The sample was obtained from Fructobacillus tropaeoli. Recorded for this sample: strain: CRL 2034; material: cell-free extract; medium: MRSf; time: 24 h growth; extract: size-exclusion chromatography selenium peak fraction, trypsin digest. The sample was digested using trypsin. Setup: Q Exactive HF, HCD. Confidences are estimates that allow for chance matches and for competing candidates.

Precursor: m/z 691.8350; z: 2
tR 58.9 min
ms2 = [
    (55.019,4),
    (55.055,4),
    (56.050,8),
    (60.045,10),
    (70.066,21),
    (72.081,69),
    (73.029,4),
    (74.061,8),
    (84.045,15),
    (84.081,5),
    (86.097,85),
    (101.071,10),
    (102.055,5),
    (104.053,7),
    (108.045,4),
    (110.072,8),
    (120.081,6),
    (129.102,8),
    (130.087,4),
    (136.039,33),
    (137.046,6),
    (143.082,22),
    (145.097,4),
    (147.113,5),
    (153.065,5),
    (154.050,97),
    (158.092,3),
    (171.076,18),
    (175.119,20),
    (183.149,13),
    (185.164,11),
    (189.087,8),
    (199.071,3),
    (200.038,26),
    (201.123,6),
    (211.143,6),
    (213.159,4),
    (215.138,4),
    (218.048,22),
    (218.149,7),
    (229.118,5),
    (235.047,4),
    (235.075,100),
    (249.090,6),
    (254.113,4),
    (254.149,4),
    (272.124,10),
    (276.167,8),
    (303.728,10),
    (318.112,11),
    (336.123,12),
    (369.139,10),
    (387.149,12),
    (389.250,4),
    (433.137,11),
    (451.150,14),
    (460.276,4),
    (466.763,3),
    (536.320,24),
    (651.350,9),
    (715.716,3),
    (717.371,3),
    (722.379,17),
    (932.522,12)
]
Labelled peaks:
- y1, 175.119
- y2, 276.167
- y3, 389.250
- y4, 536.320
- y5, 651.350
- y6, 722.379
- y8, 932.522
- y8^2, 466.763
- b2, 235.075
- b3, 336.123
- b4, 451.150
- y1-NH3, 158.092
- b2-CH4SO, 171.076
- b3-CH4SO, 272.124
- b3-H2O, 318.112
- b4-CH4SO, 387.149
- b4-H2O, 433.137
- a1, 60.045
- int. PI-CO, 183.149
- int. PI, 211.143
- int. LT, 215.138
- int. M(ox)T, 249.090
- imm P, 70.066
- imm T, 74.061
- imm L/I, 86.097
- imm M, 104.053
- imm F, 120.081
Interpretation: SM(ox)TDPIADFLTR 99%
Explained intensity: 50% | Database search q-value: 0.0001 | Protein match: Small ribosomal subunit protein uS8 (rpsH, A0A3F3HFK0) | Protein positions: 2-13 | Observed mass: 1381.655 Da | Residues whose order the peaks leave open: S1-M2, P5-I6